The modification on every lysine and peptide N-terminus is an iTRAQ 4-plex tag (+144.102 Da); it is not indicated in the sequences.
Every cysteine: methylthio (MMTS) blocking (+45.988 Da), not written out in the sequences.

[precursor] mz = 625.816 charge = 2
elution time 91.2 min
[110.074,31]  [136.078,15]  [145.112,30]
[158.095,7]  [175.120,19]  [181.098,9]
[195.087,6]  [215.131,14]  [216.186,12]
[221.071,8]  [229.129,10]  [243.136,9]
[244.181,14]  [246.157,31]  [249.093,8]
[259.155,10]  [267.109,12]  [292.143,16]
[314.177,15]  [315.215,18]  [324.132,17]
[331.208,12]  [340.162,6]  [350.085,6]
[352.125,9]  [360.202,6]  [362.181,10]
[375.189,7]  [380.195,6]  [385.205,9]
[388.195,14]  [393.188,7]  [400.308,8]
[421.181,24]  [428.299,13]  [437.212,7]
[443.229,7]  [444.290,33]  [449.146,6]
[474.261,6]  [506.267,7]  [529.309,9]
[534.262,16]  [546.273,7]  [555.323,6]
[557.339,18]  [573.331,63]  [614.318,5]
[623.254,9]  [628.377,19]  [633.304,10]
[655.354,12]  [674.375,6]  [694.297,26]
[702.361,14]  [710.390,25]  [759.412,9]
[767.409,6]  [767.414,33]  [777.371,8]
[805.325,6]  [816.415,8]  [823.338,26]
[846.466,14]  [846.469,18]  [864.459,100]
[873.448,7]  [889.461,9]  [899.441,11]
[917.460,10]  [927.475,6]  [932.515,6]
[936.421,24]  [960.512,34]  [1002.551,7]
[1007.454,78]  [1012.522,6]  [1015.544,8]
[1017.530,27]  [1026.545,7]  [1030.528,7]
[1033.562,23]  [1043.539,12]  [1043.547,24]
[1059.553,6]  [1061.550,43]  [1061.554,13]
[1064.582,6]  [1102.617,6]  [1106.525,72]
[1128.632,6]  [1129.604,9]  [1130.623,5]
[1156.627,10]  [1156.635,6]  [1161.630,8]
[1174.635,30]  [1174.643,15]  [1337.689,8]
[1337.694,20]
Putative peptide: VALEACVEAR
How sure: 0.99
PTMs: only the fixed ones | Molecular formula: C49[13C]3H91N14[15N]O16S2 | Calculated monoisotopic mass: 1249.6281 Da | Share of listed intensity explained: 24% | Observed mass: 1249.617 Da
Matched peaks: 175.12 is y1 | 246.16 is y2 | 474.26 is y4 | 623.25 is y5 | 694.30 is y6 | 823.34 is y7 | 936.42 is y8 | 1007.45 is y9 | 244.18 is b1 | 315.22 is b2 | 428.30 is b3 | 557.34 is b4 | 628.38 is b5 | 777.37 is b6 | 158.10 is y1-NH3 | 229.13 is y2-NH3 | 805.33 is y7-H2O | 216.19 is a1 | 400.31 is a3 | 350.09 is int(EAC) | 385.21 is int(ALEA)

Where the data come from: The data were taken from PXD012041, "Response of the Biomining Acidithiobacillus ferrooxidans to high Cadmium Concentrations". The material is from Acidithiobacillus ferrooxidans ATCC 53993. Experimental condition: strain: ATCC 53993; material: cells; itraq mix: control (114), adapted to 100 mM CdSO4 (115), 60 min shock in 75 mM CdSO4 (116). Digestion was done with trypsin. Instrument | TripleTOF 5600.